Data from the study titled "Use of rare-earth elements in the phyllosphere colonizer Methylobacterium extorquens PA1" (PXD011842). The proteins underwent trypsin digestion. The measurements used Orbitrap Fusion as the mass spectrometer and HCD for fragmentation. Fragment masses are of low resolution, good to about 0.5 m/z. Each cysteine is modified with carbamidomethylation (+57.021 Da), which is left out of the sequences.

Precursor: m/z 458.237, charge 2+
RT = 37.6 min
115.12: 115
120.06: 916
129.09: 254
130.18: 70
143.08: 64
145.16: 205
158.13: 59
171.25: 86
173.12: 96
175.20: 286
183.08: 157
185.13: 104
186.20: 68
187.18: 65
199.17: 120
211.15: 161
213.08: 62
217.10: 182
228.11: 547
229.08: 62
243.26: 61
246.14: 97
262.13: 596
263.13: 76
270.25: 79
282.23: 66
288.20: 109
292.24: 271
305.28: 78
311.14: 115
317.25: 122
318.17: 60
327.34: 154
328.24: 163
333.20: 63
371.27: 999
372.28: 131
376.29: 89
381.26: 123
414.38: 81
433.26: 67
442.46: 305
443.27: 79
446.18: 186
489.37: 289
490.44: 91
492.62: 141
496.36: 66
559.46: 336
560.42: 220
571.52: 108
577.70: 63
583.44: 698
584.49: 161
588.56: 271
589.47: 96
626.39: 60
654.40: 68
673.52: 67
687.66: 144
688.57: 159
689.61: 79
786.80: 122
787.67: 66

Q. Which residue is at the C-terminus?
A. Arginine (R).

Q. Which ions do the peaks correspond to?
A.
115.12  b2
120.06  immonium F
158.13  y1-NH3
175.20  y1
262.13  b3
292.24  y5^2
305.28  a4
333.20  b4
371.27  y3
372.28  y3+i
583.44  y5
584.49  y5+i
654.40  y6

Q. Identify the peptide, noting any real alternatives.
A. GGFAPDPVR, 99%

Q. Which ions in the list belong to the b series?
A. b2, b3 and b4.